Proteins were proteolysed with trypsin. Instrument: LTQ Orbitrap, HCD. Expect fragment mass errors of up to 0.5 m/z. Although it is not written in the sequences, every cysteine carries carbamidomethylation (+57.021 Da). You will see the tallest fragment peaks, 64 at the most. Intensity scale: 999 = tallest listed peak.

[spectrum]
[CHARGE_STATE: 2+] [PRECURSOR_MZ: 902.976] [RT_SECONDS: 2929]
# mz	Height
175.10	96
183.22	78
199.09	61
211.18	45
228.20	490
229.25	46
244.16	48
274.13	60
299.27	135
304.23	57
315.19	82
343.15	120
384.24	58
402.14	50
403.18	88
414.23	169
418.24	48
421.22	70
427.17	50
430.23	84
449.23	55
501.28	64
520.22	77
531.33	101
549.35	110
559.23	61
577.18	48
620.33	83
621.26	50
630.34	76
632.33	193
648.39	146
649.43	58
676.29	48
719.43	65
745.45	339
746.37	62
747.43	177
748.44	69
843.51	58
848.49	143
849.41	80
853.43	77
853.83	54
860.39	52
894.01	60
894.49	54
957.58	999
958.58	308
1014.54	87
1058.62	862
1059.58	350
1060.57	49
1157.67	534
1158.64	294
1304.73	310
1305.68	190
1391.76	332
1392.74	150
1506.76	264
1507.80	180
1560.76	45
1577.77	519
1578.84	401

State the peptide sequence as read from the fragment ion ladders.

The uncharged mass of the precursor at m/z 902.976 (2+) is 1803.937 Da.

Stepping through the y ions from the C-terminus, beginning from water plus a proton (19.018):
y1 175.10: +156.08 = R
y2 304.23: +129.13 = E
y3 418.24: +114.01 = N
y4 531.33: +113.09 = L/I
y5 632.33: +101.00 = T
y6 745.45: +113.12 = L/I
y7 860.39: +114.94 = D
y8 957.58: +97.19 = P
y9 1058.62: +101.04 = T
y10 1157.67: +99.05 = V
y11 1304.73: +147.06 = F
y12 1391.76: +87.03 = S
y13 1506.76: +115.00 = D
y14 1577.77: +71.01 = A
How far from the last y ion to MH+? 227.17 = a gap that could be A + R, or K/Q + V, or L/I + N

For the b series, read from the N-terminus and start from a proton (1.007):
b2 228.20: +227.19 = a gap that could be A + R, or K/Q + V, or L/I + N
b3 299.27: +71.07 = A
b4 414.23: +114.96 = D
b5 501.28: +87.05 = S
b6 648.39: +147.11 = F
b7 747.43: +99.04 = V
b8 848.49: +101.06 = T
b10 1060.57: +212.08 = a gap that could be D + P, or L/I + V

Reading, N- to C-terminus: [gap 227.19]ADSFVTPDLTLNER (unresolved stretches are given as masses). Leu and Ile weigh the same, so both are written L.

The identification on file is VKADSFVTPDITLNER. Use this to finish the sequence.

227.19 Da is VK, whose residues add up to 227.163.
The whole peptide comes to 1803.937 Da, against 1803.937 measured.

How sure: 0.99
Assignments:
m/z 175.10: y(1)
m/z 211.18: b(2)-NH3
m/z 228.20: b(2)
m/z 299.27: b(3)
m/z 304.23: y(2)
m/z 414.23: b(4)
m/z 418.24: y(3)
m/z 501.28: b(5)
m/z 531.33: y(4)
m/z 620.33: a(6)
m/z 630.34: b(6)-H2O
m/z 632.33: y(5)
m/z 648.39: b(6)
m/z 649.43: b(6) M+1
m/z 719.43: a(7)
m/z 745.45: y(6)
m/z 746.37: y(6) M+1
m/z 747.43: b(7)
m/z 748.44: b(7) M+1
m/z 843.51: y(7)-NH3
m/z 848.49: b(8)
m/z 849.41: b(8) M+1
m/z 853.43: y(15) 2+
m/z 860.39: y(7)
m/z 894.01: p-H2O 2+
m/z 957.58: y(8)
m/z 958.58: y(8) M+1
m/z 1058.62: y(9)
m/z 1059.58: y(9) M+1
m/z 1060.57: b(10)
m/z 1157.67: y(10)
m/z 1158.64: y(10) M+1
m/z 1304.73: y(11)
m/z 1305.68: y(11) M+1
m/z 1391.76: y(12)
m/z 1392.74: y(12) M+1
m/z 1506.76: y(13)
m/z 1507.80: y(13) M+1
m/z 1560.76: y(14)-NH3
m/z 1577.77: y(14)
m/z 1578.84: y(14) M+1